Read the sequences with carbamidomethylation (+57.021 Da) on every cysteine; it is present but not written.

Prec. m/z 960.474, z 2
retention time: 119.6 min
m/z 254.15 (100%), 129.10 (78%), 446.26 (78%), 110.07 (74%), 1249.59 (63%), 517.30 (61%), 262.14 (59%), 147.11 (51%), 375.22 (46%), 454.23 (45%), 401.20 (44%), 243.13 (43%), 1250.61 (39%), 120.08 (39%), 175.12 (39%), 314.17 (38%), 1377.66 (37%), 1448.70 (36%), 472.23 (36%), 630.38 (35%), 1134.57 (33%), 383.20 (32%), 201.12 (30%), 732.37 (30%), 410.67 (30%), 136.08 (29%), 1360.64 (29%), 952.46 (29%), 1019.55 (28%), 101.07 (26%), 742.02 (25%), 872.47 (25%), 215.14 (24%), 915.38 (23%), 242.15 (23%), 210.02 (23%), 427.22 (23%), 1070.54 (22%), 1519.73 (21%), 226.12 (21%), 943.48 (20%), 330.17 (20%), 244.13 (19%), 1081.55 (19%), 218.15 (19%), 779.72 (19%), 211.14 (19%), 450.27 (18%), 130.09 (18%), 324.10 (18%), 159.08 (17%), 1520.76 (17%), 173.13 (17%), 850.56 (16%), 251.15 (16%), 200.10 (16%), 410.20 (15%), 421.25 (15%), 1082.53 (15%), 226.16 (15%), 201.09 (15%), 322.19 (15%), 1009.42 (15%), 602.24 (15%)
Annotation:
101.07 → imm. Q
120.08 → imm. F
129.10 → y1-H2O
130.09 → y1-NH3
147.11 → y1
159.08 → b2
173.13 → internal SL-CO
200.10 → internal AQ
201.12 → internal SL
215.14 → internal LE-CO
242.15 → internal QL
243.13 → internal LE
244.13 → y2-H2O
254.15 → b3-H2O
262.14 → y2
314.17 → internal LEA
375.22 → y3
383.20 → b4-H2O
401.20 → b4
446.26 → y4
454.23 → b5-H2O
472.23 → b5
517.30 → y5
630.38 → y6
872.47 → y8
1019.55 → y9
1134.57 → y10
1249.59 → y11
1360.64 → y12-NH3
1377.66 → y12
1448.70 → y13
1519.73 → y14
Top candidate: ASLEAAQDDFNQLAALDK
Conf.: confident
Modifications: none
Molecular formula: C82H130N22O31
Calculated monoisotopic mass: 1918.9272 Da
Backbone bonds with an ion: 14 of 17
Neutral mass: 1918.933 Da

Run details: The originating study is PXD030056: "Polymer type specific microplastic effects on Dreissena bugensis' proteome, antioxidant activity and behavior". The sample analysed here came from Dreissena rostriformis bugensis. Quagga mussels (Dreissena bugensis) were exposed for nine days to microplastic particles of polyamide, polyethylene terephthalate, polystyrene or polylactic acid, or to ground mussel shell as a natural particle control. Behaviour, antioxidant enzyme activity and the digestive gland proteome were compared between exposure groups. Sample conditions: material: digestive gland. Enzyme: trypsin. The experiment used Q Exactive HF-X as its mass spectrometer.